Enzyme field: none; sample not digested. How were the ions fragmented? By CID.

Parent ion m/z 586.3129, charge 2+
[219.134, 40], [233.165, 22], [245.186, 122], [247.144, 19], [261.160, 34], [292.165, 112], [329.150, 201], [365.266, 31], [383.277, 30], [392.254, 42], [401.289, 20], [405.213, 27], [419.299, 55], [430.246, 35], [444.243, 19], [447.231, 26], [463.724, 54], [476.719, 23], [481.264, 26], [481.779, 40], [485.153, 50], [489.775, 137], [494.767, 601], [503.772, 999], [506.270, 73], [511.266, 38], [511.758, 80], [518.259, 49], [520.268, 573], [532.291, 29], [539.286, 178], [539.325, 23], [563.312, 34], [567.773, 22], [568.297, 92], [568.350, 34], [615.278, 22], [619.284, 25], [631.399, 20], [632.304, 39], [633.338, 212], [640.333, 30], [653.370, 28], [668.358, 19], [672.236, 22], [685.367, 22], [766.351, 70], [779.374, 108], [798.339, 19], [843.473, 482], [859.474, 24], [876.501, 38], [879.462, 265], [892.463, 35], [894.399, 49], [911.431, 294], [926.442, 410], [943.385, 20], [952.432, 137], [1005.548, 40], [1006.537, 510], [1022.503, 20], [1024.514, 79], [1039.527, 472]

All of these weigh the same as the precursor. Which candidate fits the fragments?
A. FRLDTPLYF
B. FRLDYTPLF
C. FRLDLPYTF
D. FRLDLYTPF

A = FRLDTPLYF. The b and y ion matches total 8 for A, 5 for B, 4 for C and 4 for D.

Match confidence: fairly confident, 95%
Matched peaks: y2 329.150 | b8-H2O++ 494.767 | b8++ 503.772 | b4 532.291 | y4 539.286 | b5 633.338 | y5 640.333 | b7 843.473 | b8 1006.537
Probable co-eluting peptide: KYPENFFLL, charge 2, m/z 585.81; its peaks: y2 245.186 | b2 292.165 | y3 392.254 | b4 518.259 | y4 539.325 | b5 632.304 | y5 653.370 | b6 779.374 | y7 879.462 | b7 926.442 | b8 1039.527